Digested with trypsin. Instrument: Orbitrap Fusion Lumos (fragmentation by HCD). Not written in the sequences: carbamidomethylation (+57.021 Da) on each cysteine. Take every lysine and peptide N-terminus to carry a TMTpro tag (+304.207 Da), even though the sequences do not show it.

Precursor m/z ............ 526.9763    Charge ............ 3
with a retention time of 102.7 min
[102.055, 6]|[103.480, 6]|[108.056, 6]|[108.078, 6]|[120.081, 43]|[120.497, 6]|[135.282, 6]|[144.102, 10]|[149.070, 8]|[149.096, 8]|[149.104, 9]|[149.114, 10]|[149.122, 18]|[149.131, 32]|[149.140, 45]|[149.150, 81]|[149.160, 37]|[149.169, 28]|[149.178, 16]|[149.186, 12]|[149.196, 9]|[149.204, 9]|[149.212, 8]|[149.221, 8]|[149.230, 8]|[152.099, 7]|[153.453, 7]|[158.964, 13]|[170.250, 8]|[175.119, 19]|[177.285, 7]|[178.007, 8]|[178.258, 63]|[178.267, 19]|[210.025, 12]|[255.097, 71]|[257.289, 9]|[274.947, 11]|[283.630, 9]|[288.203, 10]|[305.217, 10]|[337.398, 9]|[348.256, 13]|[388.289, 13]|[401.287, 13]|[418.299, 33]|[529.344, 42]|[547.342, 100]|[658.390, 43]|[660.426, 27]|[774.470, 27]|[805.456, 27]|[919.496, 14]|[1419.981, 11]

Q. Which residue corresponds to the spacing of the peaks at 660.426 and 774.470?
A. A residue mass of 114.043, that of asparagine (N), matches the observed gap of 114.044.

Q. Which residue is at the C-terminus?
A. That is arginine (R).

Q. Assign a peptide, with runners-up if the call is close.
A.
1. LEINFEQLLR	0.99

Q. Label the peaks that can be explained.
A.
102.06	imm E
120.08	imm F
175.12	y1+
288.20	y2+
305.22	tag ion
401.29	y3+
418.30	b1+
529.34	y4+
547.34	b2+
658.39	y5+
660.43	b3+
774.47	b4+
805.46	y6+
919.50	y7+

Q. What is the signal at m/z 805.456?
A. m/z 805.456 is due to y6+, that is, the last 6 residues (FEQLLR), charge 1+.